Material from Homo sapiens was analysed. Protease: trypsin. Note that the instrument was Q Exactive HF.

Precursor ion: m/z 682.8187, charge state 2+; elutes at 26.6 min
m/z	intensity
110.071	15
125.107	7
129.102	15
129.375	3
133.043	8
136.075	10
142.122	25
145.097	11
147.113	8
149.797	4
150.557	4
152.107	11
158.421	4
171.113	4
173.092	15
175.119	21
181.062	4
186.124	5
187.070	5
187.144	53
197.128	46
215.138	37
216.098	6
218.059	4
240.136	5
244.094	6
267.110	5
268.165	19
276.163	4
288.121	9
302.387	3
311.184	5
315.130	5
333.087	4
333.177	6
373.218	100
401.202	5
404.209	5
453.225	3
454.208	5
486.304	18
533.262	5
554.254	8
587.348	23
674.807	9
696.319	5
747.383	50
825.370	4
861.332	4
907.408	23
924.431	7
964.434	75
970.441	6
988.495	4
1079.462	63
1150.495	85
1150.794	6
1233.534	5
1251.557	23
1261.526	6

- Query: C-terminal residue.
  Arginine (R)

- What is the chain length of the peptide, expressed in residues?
  12 amino acid residues.

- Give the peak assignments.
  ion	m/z
imm(C(cam))	133.04
int(TA-CO)	145.10
int(TA)	173.09
y1	175.12
int(AD)	187.07
a2	187.14
b2-H2O	197.13
b2	215.14
int(GC[+57.0215])	218.06
int(ADG)	244.09
b3-H2O	268.17
y2	276.16
int(TAD)	288.12
int(DGC[+57.0215])	333.09
y3	373.22
b4	401.20
y7++	454.21
y4	486.30
y5	587.35
y6	747.38
b8-H2O	861.33
y7	907.41
y8	964.43
y9	1079.46
y10	1150.50
y11-H2O	1233.53
y11	1251.56

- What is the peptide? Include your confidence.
  LTADGC[+57.0215]C[+57.0215]TLPTR
Probability correct: 0.99